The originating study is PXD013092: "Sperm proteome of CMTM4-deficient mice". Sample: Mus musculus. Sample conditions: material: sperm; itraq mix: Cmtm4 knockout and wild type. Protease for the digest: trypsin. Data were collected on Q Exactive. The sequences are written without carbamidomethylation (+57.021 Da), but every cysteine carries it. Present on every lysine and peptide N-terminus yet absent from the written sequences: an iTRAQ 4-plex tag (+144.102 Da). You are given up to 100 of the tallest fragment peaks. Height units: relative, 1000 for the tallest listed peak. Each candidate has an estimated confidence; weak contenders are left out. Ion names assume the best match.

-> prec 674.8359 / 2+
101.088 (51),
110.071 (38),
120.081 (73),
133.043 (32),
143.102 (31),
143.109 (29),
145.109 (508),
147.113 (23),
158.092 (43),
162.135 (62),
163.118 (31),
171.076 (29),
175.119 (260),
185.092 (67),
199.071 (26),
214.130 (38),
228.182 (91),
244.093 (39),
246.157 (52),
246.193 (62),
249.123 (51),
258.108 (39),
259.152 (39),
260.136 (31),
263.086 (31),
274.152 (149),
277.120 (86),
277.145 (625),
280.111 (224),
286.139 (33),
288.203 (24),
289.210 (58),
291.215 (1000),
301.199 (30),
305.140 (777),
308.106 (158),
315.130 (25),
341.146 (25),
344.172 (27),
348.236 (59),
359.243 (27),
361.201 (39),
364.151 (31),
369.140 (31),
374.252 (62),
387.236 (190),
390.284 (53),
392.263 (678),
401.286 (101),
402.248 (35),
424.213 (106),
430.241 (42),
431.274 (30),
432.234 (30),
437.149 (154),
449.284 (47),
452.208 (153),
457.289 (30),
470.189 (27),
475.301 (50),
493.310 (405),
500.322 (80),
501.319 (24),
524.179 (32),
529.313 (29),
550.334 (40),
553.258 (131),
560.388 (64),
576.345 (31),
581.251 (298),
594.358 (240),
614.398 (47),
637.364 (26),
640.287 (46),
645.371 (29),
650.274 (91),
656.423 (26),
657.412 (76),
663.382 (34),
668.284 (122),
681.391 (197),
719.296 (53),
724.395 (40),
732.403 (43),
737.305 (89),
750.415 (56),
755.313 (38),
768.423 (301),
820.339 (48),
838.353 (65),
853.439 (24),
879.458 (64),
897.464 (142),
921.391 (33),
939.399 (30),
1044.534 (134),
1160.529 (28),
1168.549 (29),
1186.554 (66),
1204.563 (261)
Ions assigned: {"291.215": "y1 +K", "392.263": "y2 +T", "493.310": "y3 +T", "594.358": "y4 +T", "681.391": "y5 +S", "768.423": "y6 +S", "897.464": "y7 +E", "1044.534": "y8 +F", "305.140": "b1 +C", "452.208": "b2 +F", "581.251": "b3 +E", "668.284": "b4 +S", "755.313": "b5 +S", "374.252": "y2-H2O", "475.301": "y3-H2O", "576.345": "y4-H2O", "663.382": "y5-H2O", "750.415": "y6-H2O", "879.458": "y7-H2O", "650.274": "b4-H2O", "737.305": "b5-H2O", "838.353": "b6-H2O", "939.399": "b7-H2O", "277.145": "a1", "424.213": "a2", "553.258": "a3", "640.287": "a4", "249.123": "FE-CO internal", "277.120": "FE internal", "364.151": "FES internal", "120.081": "immonium F", "133.043": "immonium C(cam)", "145.109": "whole tag"}
Match: CFESSTTTK
P(correct): 0.99
Also possible: nothing close
Modifications: only the fixed ones
Formula: C51[13C]6H93N13[15N]2O20S
Theoretical neutral mass: 1347.6584 Da
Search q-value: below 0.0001
From protein: Stabilizer of axonemal microtubules 1 (Saxo1, B1AXP3)
Position in protein: 335-343
Taxon: Mus musculus
Neutral mass: 1347.657 Da
Order not shown by the fragments: none